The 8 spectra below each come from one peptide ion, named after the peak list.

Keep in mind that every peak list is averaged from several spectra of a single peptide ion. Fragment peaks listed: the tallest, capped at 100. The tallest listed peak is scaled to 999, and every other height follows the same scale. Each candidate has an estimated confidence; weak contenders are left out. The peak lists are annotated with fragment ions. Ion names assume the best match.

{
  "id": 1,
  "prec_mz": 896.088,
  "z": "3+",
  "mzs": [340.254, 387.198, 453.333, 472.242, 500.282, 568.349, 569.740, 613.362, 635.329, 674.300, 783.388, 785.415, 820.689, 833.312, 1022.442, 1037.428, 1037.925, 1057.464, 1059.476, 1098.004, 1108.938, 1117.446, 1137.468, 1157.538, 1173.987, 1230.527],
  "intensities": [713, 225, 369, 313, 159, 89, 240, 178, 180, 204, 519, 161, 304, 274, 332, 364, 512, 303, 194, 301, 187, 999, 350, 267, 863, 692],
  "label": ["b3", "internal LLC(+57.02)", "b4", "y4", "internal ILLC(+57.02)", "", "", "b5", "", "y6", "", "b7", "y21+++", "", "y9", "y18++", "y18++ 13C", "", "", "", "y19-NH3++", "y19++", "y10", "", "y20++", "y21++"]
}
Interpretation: LILLC(+57.02)GDLC(+57.02)QVTYDSFNSDTHSK
Reliability: 0.90

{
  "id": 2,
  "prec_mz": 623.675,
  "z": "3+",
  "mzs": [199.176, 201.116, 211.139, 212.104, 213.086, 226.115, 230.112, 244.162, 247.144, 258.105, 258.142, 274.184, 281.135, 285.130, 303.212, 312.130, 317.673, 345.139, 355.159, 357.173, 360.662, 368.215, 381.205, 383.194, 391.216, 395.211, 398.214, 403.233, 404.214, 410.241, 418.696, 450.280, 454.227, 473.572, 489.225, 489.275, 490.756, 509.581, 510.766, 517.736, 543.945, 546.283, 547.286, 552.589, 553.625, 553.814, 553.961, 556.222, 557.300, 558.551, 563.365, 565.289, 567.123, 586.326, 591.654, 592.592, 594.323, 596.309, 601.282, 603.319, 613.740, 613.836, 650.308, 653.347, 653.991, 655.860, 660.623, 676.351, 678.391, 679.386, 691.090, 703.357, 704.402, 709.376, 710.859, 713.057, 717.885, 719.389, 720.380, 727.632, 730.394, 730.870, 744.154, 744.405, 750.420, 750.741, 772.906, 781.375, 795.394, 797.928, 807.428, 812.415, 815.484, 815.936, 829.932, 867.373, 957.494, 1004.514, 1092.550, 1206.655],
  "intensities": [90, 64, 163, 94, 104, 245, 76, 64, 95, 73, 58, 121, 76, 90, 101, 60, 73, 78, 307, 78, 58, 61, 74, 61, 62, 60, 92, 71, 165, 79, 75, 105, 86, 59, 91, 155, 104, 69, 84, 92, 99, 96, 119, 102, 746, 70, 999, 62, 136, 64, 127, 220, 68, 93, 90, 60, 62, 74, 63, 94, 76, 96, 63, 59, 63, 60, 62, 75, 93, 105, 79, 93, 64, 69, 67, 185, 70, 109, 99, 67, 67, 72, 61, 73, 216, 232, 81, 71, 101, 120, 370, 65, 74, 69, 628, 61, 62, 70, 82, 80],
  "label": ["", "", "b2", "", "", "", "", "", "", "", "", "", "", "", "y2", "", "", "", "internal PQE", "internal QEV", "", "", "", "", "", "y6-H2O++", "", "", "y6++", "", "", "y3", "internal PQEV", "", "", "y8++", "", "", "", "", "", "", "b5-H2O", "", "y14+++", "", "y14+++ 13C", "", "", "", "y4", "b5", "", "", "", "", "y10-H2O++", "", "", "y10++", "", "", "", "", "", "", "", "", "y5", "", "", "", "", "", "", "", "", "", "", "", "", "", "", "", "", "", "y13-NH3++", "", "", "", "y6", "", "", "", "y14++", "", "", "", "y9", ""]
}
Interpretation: PLPQEVLDGIEDLFKR
Reliability: 0.99

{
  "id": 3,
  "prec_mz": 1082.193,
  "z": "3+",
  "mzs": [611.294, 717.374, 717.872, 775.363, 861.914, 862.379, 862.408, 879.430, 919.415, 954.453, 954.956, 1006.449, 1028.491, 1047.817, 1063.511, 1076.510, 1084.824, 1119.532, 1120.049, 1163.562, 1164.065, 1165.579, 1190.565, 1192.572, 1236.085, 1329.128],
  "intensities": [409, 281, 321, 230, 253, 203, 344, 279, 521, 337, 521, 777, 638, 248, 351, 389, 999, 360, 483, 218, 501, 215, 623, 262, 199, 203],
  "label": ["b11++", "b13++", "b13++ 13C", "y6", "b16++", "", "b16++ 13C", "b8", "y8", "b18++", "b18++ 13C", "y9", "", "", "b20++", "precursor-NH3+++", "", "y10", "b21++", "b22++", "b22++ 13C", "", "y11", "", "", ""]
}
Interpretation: LTGHSHFVQDVVLSSDGQFALSGSWDGELR
Reliability: 0.90

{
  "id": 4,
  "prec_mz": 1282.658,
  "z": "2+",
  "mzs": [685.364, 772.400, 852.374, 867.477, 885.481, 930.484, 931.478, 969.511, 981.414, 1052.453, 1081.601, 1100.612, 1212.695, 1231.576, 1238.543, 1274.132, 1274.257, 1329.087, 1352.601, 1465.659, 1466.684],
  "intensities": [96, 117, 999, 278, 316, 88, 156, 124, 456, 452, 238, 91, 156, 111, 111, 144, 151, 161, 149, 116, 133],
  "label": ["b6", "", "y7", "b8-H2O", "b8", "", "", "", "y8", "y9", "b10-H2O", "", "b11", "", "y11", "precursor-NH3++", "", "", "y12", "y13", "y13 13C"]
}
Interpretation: LLLEDTTVTIINSVAEPNSSEYR
Reliability: 0.90

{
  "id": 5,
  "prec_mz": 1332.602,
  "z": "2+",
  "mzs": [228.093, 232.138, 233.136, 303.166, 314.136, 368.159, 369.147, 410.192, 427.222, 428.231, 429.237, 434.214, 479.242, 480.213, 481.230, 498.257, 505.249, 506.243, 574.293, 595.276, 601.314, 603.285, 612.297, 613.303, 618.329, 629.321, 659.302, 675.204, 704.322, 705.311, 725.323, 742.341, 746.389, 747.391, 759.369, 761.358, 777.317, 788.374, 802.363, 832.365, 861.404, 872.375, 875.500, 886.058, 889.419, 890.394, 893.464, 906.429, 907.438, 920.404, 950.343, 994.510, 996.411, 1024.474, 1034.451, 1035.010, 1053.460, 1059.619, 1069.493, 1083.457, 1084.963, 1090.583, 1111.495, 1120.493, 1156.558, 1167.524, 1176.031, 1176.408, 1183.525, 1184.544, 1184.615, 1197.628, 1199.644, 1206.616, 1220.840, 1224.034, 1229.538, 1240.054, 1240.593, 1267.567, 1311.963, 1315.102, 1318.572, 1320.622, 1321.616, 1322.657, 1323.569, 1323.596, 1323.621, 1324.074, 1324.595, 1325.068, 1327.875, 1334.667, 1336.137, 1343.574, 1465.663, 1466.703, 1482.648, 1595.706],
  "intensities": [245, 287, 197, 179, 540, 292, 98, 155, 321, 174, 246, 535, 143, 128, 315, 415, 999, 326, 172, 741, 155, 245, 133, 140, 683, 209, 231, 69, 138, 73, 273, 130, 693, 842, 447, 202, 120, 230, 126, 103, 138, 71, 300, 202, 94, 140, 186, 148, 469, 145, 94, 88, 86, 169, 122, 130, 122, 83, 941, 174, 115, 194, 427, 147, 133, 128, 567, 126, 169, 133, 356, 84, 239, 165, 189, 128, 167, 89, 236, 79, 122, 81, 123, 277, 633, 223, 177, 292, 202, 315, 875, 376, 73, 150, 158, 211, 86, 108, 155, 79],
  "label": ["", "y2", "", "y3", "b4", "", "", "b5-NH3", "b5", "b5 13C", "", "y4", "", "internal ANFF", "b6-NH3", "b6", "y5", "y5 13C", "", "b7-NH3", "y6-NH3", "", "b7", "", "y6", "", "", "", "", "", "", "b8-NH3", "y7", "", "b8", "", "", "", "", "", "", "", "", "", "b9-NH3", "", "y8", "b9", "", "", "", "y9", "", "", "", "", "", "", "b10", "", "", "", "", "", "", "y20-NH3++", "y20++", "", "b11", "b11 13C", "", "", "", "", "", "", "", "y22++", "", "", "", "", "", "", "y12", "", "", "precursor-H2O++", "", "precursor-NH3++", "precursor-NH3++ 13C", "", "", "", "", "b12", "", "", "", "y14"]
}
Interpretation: NAGAIANFFYNC(+57.02)PDN(+0.98)TFQIAMAGR
Reliability: 0.90
Other candidates: NAGAIANFFYN(+0.98)C(+57.02)PDNTFQIAMAGR 0.10
The doubt is over which residue is modified.

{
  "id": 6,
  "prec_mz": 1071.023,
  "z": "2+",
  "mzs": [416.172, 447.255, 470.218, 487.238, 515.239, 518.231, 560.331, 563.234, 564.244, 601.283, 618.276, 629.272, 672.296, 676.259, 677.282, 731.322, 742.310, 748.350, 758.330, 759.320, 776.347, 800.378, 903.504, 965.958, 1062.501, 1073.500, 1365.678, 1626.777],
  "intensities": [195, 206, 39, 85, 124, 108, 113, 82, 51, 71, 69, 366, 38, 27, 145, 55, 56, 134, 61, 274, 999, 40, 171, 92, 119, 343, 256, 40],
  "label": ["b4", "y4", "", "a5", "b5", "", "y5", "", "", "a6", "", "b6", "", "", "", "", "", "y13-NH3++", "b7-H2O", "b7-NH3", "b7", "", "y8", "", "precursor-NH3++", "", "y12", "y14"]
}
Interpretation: NVSDVNFPSDYTELLTQAK
Reliability: 0.90

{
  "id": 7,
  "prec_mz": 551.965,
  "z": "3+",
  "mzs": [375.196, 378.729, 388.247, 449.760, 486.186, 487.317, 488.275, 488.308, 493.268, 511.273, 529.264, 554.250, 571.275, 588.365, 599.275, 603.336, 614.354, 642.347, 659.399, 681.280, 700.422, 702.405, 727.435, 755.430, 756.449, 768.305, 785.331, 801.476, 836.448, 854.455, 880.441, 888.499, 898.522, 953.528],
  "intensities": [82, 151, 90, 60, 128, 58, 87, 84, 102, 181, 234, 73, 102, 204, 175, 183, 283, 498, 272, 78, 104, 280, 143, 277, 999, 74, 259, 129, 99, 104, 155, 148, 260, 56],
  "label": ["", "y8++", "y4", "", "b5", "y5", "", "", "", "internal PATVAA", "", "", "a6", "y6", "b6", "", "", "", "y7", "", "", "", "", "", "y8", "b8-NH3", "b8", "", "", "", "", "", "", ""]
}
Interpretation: NQDAGLADLPATVAAVK
Reliability: 0.99

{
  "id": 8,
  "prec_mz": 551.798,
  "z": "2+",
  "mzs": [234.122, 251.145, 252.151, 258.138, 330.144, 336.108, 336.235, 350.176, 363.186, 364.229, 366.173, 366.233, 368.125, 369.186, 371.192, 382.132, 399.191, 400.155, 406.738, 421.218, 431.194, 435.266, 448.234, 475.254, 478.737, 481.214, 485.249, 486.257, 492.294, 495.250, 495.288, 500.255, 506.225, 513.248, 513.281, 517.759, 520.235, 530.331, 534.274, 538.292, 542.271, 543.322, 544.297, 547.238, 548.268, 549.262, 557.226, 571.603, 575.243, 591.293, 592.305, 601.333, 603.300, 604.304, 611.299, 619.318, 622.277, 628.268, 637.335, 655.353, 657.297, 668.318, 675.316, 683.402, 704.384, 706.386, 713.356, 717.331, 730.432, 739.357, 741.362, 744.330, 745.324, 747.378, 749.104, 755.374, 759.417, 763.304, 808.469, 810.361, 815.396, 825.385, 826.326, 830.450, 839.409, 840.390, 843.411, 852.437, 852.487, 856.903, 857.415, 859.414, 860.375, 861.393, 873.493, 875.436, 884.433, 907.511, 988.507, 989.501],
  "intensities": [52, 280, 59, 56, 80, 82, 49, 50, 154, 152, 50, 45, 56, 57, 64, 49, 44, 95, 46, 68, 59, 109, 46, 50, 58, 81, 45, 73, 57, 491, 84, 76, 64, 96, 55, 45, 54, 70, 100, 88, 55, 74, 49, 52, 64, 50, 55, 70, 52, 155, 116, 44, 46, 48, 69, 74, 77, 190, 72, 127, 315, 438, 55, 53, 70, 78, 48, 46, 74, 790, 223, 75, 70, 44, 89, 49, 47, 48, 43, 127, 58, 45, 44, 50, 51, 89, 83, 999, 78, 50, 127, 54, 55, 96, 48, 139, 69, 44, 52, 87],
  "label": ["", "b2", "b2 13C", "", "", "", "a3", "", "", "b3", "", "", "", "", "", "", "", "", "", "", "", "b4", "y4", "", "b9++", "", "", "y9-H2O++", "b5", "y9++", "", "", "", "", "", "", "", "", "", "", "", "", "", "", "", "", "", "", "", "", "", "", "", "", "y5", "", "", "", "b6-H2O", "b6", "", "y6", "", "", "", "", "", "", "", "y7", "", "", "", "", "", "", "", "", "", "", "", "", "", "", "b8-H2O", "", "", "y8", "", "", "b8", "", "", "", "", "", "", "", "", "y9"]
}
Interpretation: LHLAGYDSVK
Reliability: 0.99

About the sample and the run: Sample: Zea mays. Method used for fragmentation: CID.